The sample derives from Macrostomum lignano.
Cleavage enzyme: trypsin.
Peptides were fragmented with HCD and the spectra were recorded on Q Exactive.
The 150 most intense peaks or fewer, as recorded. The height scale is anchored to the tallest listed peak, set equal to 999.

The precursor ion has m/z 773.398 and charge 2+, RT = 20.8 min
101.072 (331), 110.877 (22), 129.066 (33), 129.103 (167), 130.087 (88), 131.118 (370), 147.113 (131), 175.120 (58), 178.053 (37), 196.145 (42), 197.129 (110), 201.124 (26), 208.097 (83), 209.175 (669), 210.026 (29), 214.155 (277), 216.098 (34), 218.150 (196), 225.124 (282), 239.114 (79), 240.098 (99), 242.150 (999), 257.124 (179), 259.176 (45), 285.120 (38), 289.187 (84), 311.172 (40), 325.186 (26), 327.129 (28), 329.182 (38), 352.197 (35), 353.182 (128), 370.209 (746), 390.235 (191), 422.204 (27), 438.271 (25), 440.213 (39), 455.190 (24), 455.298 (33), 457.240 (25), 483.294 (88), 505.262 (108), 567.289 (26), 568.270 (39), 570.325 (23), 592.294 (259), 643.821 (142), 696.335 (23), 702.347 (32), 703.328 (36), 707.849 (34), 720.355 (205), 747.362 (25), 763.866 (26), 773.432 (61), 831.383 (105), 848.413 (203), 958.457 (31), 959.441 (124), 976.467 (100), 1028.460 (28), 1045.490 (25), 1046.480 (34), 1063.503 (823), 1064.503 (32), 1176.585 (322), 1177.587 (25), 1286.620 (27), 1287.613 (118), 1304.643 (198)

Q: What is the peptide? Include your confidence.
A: LQQISQQQSDTAAK
Confidence in the match: confident, 99%

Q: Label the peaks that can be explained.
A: imm Q 101.07, y1-H2O 129.10, y1-NH3 130.09, y1 147.11, y2-NH3 201.12, a2 214.16, int(SQ) 216.10, y2 218.15, b2-NH3 225.12, b2 242.15, int(QQ) 257.12, y3 289.19, int(QIS-H2O) 311.17, int(QIS) 329.18, b3-H2O 352.20, b3-NH3 353.18, b3 370.21, y4 390.24, a4 455.30, int(QQIS) 457.24, b4 483.29, y5 505.26, b5 570.33, y6 592.29, y12-H2O++ 643.82, y7-H2O 702.35, y7-NH3 703.33, y13-H2O++ 707.85, y7 720.36, y8-NH3 831.38, y8 848.41, y9-H2O 958.46, y9-NH3 959.44, y9 976.47, y10-H2O 1045.49, y10-NH3 1046.48, y10 1063.50, y10 13C 1064.50, y11 1176.59, y11 13C 1177.59, y12-NH3 1287.61, y12 1304.64

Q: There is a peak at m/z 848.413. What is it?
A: m/z 848.413 represents y8, namely the last 8 residues (QQSDTAAK), charge 1+.

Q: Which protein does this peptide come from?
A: Mitochondrial import inner membrane translocase subunit (BOX15_Mlig019112g1, A0A267FYI7), residues 88 to 101.

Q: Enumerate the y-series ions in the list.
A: y1, y2, y3, y4, y5, y6, y7, y8, y9, y10, y11 and y12.

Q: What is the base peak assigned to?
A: Ion b2 is the peak at m/z 242.150: the first 2 residues (LQ), charge 1+.